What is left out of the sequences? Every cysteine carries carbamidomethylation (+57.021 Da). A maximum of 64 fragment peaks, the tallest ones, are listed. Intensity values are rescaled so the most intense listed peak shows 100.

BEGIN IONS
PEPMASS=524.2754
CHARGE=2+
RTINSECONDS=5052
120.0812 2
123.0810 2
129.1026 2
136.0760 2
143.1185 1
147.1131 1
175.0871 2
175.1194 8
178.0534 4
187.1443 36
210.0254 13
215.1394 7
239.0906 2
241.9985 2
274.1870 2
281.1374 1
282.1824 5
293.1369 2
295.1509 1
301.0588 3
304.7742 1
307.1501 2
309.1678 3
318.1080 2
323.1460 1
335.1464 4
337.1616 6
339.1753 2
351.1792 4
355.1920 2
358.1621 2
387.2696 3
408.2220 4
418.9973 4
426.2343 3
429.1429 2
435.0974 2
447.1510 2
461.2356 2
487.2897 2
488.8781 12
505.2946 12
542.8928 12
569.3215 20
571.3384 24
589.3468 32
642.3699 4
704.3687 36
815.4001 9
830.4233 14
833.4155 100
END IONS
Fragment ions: 175.1194 (y1 +R); 274.1870 (y2 +V); 387.2696 (y3 +L); 589.3468 (y4 +W(+15.99)); 704.3687 (y5 +D); 833.4155 (y6 +E); 215.1394 (b2 +TL); 571.3384 (y4-18); 815.4001 (y6-18); 187.1443 (a2); 318.1080 (int. DW(+15.99)); 358.1621 (int. LED); 429.1429 (int. EDW(+15.99)-18); 447.1510 (int. EDW(+15.99))
Best candidate: TLEDW(+15.99)LVR [90%]
Mods: oxidation on W5 | Elemental formula: C47H74N12O15 | Matched intensity: 62% | Backbone bonds with an ion: 6 of 7 | Residues the ladder does not order: T1-L2

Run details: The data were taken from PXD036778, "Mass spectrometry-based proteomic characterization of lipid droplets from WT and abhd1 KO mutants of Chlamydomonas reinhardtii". The sample was prepared from Chlamydomonas reinhardtii. Lipid droplets were isolated from nitrogen-starved Chlamydomonas reinhardtii wild type and two abhd1 insertional knockout mutants. Label-free proteomics compares the LD protein composition between the mutants and wild type, with three replicates each. Sample conditions: material: isolated lipid droplets; treatment: nitrogen starvation; genotype: abhd1-2 knockout. Proteins were digested with trypsin. Analysis was carried out on Q Exactive HF.